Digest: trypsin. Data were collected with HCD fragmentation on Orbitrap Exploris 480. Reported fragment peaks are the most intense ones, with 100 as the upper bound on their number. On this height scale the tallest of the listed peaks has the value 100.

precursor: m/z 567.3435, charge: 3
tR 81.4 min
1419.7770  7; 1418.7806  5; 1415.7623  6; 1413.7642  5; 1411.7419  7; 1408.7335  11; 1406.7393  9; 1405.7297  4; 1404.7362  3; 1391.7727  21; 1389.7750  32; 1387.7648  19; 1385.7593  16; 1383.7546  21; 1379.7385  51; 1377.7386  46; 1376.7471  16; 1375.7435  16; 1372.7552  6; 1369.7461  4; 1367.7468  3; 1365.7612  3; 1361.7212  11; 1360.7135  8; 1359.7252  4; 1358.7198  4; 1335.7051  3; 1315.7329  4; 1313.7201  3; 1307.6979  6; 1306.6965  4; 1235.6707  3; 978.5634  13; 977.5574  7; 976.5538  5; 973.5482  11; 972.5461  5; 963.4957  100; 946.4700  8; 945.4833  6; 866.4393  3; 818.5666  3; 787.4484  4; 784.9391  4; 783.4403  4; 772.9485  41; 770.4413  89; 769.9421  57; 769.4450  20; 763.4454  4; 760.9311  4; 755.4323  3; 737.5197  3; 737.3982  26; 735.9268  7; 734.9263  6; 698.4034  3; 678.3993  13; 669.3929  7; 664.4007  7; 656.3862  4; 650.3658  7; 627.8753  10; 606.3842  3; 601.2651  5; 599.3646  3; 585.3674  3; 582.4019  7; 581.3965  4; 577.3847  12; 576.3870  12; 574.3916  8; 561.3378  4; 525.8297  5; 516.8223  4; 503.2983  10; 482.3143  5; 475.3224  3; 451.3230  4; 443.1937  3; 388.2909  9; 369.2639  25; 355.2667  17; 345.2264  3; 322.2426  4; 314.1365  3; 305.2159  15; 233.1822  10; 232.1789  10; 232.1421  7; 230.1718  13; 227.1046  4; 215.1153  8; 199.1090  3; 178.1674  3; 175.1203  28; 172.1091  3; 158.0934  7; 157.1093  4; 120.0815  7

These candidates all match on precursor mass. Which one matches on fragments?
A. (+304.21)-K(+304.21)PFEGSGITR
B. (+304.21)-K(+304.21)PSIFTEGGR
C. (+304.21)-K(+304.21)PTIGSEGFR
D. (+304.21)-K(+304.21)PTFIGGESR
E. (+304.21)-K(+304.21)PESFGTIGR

Answer: E

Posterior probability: 99%
Peak annotations:
y9: 963.4957
y1: 175.1203
y7: 737.3982
b1^2: 369.2639
tag ion: 305.2159
b7^2: 678.3993
b6^2: 627.8753
y5: 503.2983
y9-NH3: 946.4700
y2-NH3: 215.1153
y1-NH3: 158.0934
y6: 650.3658
b7-H2O^2: 669.3929
y2: 232.1421
immonium F: 120.0815
y9-H2O: 945.4833
b3^2: 482.3143
b4^2: 525.8297
y1-H2O: 157.1093
b4-H2O^2: 516.8223
p-H2O^3: 561.3378
b9^2: 763.4454
internal-PES: 314.1365
y8: 866.4393
b1: 737.5197
b5^2: 599.3646
y3: 345.2264